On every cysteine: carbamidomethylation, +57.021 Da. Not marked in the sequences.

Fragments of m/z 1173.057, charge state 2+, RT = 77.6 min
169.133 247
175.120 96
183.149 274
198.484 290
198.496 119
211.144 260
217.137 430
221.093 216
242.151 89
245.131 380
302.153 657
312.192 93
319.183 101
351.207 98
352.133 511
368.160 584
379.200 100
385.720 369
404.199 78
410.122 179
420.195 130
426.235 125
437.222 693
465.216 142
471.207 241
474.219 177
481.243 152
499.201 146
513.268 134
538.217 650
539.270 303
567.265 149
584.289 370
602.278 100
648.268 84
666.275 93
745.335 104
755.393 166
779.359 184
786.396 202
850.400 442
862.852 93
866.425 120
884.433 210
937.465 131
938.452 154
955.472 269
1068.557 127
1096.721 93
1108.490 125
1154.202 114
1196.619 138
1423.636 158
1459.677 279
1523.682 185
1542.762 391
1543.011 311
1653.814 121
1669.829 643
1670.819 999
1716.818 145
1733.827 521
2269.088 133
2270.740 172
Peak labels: y3 = 410.122 | y4 = 538.217 | y5 = 666.275 | y6 = 779.359 | y7 = 850.400 | y9 = 1108.490 | y13 = 1523.682 | y15 = 1733.827 | b2 = 245.131 | b3 = 302.153 | b4 = 465.216 | y4-CH4SO = 474.219 | y5-H2O = 648.268 | y7-CH4SO = 786.396 | y10-H2O^2 = 602.278 | y15-CH4SO = 1669.829 | a2 = 217.137 | a4 = 437.222 | int(PIT) = 312.192 | int(MGY) = 352.133 | int(GYF) = 368.160 | int(PITN) = 426.235 | int(MGYF) = 499.201 | int(PITNS) = 513.268 | y15-CH4SO 13C = 1670.819
Candidate sequences:
* LMGYFPITNSLEEALQKM[+15.9949]ED	confident
Explained intensity: 54%; Bonds covered: 11 of 19; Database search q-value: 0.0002; Source protein: Anti-sigma factor antagonist (FUT82_07460, A0A0B7H111); Residues: 93-112

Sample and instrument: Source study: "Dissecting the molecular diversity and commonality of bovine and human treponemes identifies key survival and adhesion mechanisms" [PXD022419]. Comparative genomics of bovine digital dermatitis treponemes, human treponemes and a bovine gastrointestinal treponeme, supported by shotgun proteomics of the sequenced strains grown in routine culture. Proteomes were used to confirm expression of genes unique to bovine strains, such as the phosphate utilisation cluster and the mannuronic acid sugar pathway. The sample: organism: Treponema phagedenis; material: cell pellet. Cleaved with trypsin. The instrument was Q Exactive.